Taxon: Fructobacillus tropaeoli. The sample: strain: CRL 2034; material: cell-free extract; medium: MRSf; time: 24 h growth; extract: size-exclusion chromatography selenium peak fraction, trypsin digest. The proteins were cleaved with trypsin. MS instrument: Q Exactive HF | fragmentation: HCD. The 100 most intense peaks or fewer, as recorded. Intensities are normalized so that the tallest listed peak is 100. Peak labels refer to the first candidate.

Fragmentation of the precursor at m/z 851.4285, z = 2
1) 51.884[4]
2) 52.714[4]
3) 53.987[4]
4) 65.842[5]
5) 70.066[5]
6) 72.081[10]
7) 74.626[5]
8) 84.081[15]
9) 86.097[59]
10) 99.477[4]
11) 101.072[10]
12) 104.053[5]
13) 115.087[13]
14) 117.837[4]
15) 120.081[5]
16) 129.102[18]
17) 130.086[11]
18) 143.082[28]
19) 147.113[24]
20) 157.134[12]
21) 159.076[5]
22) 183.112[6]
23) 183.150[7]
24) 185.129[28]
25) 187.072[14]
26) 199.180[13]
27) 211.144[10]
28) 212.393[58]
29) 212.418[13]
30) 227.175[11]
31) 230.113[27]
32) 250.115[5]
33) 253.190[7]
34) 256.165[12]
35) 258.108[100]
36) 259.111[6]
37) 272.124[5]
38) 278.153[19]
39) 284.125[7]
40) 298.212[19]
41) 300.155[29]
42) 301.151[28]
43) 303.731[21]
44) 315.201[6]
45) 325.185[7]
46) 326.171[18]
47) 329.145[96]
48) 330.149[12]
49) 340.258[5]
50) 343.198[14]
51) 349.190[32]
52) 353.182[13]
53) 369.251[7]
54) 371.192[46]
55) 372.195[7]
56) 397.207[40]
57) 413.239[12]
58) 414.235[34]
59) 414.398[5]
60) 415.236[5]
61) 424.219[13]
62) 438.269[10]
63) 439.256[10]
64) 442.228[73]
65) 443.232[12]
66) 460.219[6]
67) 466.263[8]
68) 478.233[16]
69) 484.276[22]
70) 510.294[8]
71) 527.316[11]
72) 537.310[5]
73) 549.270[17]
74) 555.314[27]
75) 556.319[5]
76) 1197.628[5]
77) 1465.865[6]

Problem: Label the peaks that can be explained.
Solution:
ion	m/z
y1	147.113
y2	278.153
y3	349.190
y4	478.233
y5	549.270
b2	143.082
b3	258.108
b4	329.145
b5	442.228
b6	555.314
y1-H2O	129.102
y1-NH3	130.086
y4-H2O	460.219
b5-H2O	424.219
a2	115.087
a3	230.113
a4	301.151
a5	414.235
a6	527.316
int(AL-CO)	157.134
int(AD-CO)	159.076
int(AL)	185.129
int(AD)	187.072
int(LL-CO)	199.180
int(LL)	227.175
int(AEA)	272.124
int(ALL)	298.212
int(DAL)	300.155
int(LLL)	340.258
int(ADAL)	371.192
int(DALL)	413.239
Imm-K-NH3	84.081
Imm-L/I	86.097
Imm-Q	101.072
Imm-M	104.053
b3 13C	259.111
b4 13C	330.149
int(ADAL) 13C	372.195
a5 13C	415.236
b5 13C	443.232
b6 13C	556.319

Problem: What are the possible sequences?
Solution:
- AADALLLNDQQAEAMK (99%)

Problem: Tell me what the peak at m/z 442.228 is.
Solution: At m/z 442.228 the ion is b5, which denotes the first 5 residues (AADAL), charge 1+.